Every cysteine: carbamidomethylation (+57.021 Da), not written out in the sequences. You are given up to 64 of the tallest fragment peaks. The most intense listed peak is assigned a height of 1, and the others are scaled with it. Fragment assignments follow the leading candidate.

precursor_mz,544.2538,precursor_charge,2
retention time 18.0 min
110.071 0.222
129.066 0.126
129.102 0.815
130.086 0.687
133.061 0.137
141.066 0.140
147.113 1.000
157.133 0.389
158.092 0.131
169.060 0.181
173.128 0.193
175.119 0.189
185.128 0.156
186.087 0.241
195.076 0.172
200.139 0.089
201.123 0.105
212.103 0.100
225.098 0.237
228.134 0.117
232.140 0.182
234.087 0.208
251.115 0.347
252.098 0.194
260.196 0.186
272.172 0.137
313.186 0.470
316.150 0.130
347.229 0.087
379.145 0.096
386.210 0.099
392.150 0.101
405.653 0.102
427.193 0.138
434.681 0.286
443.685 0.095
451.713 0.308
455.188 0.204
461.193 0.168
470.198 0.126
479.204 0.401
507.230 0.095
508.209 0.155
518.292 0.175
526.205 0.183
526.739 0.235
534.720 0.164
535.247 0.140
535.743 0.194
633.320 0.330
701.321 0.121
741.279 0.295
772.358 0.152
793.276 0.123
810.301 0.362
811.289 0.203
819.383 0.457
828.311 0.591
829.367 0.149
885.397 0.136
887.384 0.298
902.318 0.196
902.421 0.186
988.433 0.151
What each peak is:
175.119: y1 +R
272.172: y2 +P
701.321: y6
772.358: y7 +A
887.384: y8 +D
988.433: y9 +T
201.123: b2 +VT
316.150: b3 +D
158.092: y1-NH3
173.128: a2
535.247: parent-H2O++
535.743: parent-NH3++
Match: VTDANDEAPR
Confidence in the match: very likely
Alternatives: n/a
Modified residues: none
Calculated monoisotopic mass: 1086.4942 Da
Precursor mass error: -1.0 ppm
Protein: Cadherin-related family member 1 (CDHR1, Q8WN91)
Position in protein: 125-134
Neutral mass: 1086.493 Da
Order taken from the database: N5-A8

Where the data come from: Organism(s): Bos taurus. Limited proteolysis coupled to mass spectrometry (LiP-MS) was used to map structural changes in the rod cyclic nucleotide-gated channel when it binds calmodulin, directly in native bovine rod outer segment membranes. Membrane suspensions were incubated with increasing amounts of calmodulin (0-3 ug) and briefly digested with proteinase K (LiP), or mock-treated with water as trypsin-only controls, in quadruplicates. The sample: material: rod outer segment membranes. Peptides were generated by digestion with trypsin. Acquired on Orbitrap Exploris 480 with HCD.